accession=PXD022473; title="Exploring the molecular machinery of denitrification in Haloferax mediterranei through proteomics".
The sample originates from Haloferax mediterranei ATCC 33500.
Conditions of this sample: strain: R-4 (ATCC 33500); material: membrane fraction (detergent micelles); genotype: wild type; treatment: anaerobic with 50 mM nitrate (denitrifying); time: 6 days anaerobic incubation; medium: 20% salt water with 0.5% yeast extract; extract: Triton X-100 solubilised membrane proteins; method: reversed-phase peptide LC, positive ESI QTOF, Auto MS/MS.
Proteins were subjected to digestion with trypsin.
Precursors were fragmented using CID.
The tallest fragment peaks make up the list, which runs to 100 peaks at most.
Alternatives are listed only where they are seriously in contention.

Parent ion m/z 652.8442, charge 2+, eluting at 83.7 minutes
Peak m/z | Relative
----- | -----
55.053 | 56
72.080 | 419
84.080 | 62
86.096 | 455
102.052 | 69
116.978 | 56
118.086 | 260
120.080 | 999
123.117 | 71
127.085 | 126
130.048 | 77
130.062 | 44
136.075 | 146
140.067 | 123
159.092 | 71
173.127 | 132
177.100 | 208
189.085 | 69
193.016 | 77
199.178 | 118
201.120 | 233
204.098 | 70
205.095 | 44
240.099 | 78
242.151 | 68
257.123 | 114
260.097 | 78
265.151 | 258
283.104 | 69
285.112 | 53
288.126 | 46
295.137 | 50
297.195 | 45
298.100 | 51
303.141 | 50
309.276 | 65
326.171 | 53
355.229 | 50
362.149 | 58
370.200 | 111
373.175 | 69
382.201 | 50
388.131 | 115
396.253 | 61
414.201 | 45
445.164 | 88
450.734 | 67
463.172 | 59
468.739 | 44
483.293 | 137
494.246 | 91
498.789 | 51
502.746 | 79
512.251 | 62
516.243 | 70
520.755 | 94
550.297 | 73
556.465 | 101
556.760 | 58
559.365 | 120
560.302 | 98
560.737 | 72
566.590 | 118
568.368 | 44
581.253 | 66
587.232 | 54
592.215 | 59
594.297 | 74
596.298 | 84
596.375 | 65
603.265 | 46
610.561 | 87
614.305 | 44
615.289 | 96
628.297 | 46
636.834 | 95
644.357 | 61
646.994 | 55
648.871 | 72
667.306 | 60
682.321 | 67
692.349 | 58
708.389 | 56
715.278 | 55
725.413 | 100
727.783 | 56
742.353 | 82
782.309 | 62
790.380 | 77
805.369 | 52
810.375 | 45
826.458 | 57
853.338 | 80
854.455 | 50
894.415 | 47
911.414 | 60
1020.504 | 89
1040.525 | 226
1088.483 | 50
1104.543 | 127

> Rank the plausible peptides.
LLQQLEEEGFV (high)

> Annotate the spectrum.
72.080 → immonium V
86.096 → immonium L/I
118.086 → y1
120.080 → immonium F
199.178 → a2
265.151 → y2
355.229 → b3
388.131 → internal EEE
483.293 → b4
596.375 → b5
708.389 → b6-NH3
725.413 → b6
826.458 → a7
854.455 → b7
1040.525 → b9

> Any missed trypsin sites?
There are none.

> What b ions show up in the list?
b3, b4, b5, b6, b7 and b9.